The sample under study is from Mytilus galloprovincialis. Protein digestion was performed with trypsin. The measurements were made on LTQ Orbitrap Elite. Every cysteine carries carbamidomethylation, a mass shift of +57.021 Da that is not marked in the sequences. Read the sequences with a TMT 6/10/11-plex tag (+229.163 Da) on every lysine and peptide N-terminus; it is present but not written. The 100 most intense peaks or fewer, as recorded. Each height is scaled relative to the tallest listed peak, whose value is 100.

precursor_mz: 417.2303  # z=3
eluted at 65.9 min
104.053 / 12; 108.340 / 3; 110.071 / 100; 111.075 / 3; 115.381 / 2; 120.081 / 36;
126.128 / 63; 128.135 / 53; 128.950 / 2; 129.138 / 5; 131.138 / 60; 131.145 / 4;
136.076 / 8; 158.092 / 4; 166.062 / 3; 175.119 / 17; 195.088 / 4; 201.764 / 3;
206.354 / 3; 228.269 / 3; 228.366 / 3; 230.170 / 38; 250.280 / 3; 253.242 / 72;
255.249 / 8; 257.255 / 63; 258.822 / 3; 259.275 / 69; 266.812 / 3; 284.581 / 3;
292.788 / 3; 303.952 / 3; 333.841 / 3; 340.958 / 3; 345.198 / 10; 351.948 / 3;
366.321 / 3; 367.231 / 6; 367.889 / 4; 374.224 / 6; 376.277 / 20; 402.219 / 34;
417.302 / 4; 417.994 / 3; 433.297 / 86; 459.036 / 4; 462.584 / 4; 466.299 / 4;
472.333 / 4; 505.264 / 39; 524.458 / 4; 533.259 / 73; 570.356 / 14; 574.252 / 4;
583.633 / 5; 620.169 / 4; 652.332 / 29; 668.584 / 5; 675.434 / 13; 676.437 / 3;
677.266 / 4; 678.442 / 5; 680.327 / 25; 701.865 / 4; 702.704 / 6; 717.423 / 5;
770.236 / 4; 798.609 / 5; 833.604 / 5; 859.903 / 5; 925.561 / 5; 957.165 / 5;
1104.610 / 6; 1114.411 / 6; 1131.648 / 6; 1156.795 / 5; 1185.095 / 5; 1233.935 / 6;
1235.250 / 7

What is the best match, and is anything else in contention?
DGMFHGK
Probability: 99%

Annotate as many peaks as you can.
imm H 110.071
y2+ 433.297
b3+ 533.259
reporter 126.128
reporter 131.138
reporter 128.135
a3+ 505.264
whole tag 230.170
imm F 120.081
b2+ 402.219
a4+ 652.332
b4+ 680.327
y1+ 376.277
y3+ 570.356
imm M 104.053
b1+ 345.198
a2+ 374.224
reporter 129.138
y4+ 717.423
reporter 131.145
int(HG) 195.088
imm H isotope 111.075

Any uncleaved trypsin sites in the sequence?
Missed sites: 0.

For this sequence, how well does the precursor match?
That is an error of 0.0 ppm, since the calculated m/z is 417.2303.

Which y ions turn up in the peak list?
y1, y2, y3 and y4.

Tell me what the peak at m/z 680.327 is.
It is b4+ at m/z 680.327: the first 4 residues (DGMF), charge 1+.